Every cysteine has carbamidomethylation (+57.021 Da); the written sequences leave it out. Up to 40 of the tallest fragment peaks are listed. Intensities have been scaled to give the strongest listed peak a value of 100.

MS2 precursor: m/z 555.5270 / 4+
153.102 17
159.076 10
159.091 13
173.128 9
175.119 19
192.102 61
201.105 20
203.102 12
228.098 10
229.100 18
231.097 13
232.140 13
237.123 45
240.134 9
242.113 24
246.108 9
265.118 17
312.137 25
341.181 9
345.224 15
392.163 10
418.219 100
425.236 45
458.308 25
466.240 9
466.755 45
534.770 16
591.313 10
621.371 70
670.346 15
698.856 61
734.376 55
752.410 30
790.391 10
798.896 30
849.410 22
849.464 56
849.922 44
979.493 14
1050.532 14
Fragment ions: y1 +R (175.119); y2 +G (232.140); y3 +W (418.219); y7^2 (466.240); y8^2 +H (534.770); y9^2 +I (591.313); y11^2 +GT (670.346); y12^2 +G (698.856); y13^2 +A (734.376); y14^2 +E (798.896); b2 +YT (265.118); y14-NH3^2 (790.391); a2 (237.123); internal TG (159.076); internal TE-CO (203.102); internal TGS-H2O (228.098); internal TE (231.097); internal TGS (246.108); W immonium (159.091)
Hits:
- YTGSITEAGGTIHRLEDWGR: high, 99%
Mods: none | Chemical formula: C96H147N29O32 | Mass error: +1.0 ppm | Explained intensity: 44% | Bonds covered: 11 of 19 | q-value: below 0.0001 | Species: Aliivibrio salmonicida

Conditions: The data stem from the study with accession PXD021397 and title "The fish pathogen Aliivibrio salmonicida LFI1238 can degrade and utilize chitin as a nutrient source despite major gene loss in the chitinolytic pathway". The biological material was derived from Aliivibrio salmonicida LFI1238. The sample: strain: LFI1238; medium: minimal medium with 1% beta-chitin as sole carbon source; time: mid-exponential phase. Proteolytic enzyme: trypsin. Tandem mass spectra were obtained on Q Exactive by means of HCD fragmentation.